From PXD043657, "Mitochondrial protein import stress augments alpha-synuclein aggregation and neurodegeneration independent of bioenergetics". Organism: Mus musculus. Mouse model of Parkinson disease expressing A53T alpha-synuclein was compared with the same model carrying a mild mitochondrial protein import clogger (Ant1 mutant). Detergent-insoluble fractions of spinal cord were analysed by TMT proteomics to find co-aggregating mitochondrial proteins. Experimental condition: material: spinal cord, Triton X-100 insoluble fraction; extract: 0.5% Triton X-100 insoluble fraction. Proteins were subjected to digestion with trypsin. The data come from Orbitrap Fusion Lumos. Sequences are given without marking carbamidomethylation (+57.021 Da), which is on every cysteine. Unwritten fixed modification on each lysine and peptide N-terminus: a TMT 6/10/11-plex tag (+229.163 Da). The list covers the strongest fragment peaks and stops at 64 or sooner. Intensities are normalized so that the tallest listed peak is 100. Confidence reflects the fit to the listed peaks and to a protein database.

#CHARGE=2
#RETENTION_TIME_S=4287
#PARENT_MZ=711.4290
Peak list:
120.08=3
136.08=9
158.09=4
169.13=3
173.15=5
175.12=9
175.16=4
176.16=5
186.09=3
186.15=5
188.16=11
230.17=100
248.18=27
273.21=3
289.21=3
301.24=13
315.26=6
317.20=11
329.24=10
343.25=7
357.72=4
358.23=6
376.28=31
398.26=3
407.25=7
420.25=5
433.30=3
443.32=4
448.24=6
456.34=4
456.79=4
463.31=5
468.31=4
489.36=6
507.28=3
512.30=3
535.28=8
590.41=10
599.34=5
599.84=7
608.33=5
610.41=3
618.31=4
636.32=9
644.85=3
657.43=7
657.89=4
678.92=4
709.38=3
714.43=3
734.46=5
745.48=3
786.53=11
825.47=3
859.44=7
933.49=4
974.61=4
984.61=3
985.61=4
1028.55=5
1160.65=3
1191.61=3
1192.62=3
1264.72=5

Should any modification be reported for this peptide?
Nope.

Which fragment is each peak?
376.28 = y1 | 489.36 = y2 | 590.41 = y3 | 786.53 = y5 | 974.61 = y7 | 317.20 = b1 | 448.24 = b2 | 535.28 = b3 | 636.32 = b4 | 933.49 = b7 | 618.31 = b4-18 | 289.21 = a1 | 420.25 = a2 | 507.28 = a3 | 608.33 = a4 | 230.17 = intact tag

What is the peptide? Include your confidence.
* SMSTPVTLK | 0.99